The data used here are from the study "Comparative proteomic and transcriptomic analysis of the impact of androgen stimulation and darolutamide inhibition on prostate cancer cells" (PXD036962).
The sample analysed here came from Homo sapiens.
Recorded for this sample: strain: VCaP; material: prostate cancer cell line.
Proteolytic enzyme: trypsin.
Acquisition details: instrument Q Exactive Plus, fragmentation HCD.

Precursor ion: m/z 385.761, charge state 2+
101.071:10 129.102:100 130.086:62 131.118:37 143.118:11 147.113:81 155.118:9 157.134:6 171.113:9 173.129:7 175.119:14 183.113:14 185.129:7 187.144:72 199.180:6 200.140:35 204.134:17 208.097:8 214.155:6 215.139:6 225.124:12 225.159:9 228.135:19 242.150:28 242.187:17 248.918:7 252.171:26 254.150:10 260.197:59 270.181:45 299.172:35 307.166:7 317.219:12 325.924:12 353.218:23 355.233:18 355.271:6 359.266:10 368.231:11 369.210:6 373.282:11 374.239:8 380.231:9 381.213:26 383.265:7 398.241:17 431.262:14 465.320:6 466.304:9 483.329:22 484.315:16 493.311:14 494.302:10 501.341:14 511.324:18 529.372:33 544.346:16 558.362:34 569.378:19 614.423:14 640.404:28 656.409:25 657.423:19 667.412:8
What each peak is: 101.071 = immonium Q, 129.102 = y1-H2O, 130.086 = y1-NH3, 147.113 = y1, 214.155 = a2, 225.124 = b2-NH3, 242.150 = b2, 242.187 = y2-H2O, 260.197 = y2, 270.181 = internal GLV, 299.172 = b3, 359.266 = y3, 383.265 = internal GLVL, 398.241 = internal QGLV, 483.329 = a5, 493.311 = b5-H2O, 494.302 = b5-NH3, 511.324 = b5, 529.372 = y5, 640.404 = y6-NH3, 657.423 = y6
Peptide call: LQGLVLK (0.99)
Formula: C36H67N9O9
Intensity explained: 49%
Bond coverage: 6 of 6
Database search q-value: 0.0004